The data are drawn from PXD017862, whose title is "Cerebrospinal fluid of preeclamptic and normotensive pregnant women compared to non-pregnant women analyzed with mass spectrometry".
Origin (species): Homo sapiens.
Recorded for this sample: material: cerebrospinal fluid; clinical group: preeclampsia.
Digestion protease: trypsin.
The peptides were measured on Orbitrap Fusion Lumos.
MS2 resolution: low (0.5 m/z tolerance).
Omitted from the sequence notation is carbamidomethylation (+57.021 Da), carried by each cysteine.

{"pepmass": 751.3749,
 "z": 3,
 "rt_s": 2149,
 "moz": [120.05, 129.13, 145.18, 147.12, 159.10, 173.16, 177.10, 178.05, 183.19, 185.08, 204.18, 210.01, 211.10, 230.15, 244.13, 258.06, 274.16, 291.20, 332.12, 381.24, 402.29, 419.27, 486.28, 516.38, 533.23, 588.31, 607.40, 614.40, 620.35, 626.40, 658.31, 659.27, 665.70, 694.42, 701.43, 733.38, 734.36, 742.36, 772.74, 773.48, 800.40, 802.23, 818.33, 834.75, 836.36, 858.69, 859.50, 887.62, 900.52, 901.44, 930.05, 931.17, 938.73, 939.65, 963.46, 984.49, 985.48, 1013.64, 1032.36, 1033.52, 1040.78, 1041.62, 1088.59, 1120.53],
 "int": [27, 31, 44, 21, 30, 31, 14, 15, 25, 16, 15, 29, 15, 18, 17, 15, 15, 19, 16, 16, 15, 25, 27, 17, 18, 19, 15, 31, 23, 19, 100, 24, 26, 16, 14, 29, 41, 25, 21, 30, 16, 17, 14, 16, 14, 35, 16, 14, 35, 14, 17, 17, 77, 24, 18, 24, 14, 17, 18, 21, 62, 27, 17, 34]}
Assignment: TAGFCGNPSFHLYWPNKKK (99%)
PTMs: only the fixed ones; Monoisotopic mass: 2251.0997 Da; Explained intensity: 30%; Protein's organism: Homo sapiens; Measured neutral mass: 2251.103 Da
Assignments:
mz,ion
120.05,immonium F
129.13,y1-H2O
145.18,a2
147.12,y1
159.10,immonium W
173.16,b2
230.15,b3
607.40,y9(2+)
614.40,y5
800.40,y6
858.69,y14(2+)
938.73,y15(2+)
963.46,y7
1040.78,y17(2+)